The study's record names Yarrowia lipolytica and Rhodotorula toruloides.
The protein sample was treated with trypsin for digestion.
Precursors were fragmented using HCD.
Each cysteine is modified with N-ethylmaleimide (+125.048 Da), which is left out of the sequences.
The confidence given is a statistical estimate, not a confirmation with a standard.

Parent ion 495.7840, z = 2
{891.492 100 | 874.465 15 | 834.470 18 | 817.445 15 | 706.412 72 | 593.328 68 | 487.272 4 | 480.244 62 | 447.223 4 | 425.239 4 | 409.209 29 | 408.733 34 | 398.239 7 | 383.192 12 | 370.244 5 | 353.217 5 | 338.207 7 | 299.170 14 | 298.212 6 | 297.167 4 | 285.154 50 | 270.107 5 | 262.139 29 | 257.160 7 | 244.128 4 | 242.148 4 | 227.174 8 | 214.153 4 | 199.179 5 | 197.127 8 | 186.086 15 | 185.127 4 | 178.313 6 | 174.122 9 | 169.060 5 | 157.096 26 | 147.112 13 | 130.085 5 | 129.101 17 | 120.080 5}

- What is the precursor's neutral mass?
  989.553 Da = 2 × (m/z − 1.00728).

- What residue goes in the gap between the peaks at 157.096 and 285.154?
  Here the gap is 128.058, a match for glutamine (Q) with its residue mass of 128.059.

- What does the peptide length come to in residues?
  Peptide length = 9 residues.

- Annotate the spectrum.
  120.080 imm F, 129.101 a2, 130.085 y1-NH3, 147.112 y1, 157.096 b2, 185.127 int LA, 186.086 int GQ, 199.179 int LL-CO, 214.153 int QL-CO, 227.174 int LL, 242.148 int QL, 244.128 y2-H2O, 257.160 a3, 262.139 y2, 285.154 b3, 297.167 y5^2, 298.212 int LLA, 299.170 int GQL, 370.244 a4, 398.239 b4, 408.733 y7-H2O^2, 409.209 y3, 447.223 int LAFD, 480.244 y4, 487.272 precursor-NH3^2, 593.328 y5, 706.412 y6, 817.445 y7-NH3, 834.470 y7, 874.465 y8-NH3, 891.492 y8

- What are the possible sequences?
  VGQLLAFDK (secure, 99%)

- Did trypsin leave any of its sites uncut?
  Zero.

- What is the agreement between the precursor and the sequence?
  Compared with the calculated m/z (495.7846), the error amounts to -1.1 ppm.

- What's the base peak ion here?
  The peak at m/z 891.492 belongs to y8, i.e. the last 8 residues (GQLLAFDK), charge 1+.

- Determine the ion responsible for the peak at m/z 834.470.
  That's y7 at m/z 834.470, in other words the last 7 residues (QLLAFDK), charge 1+.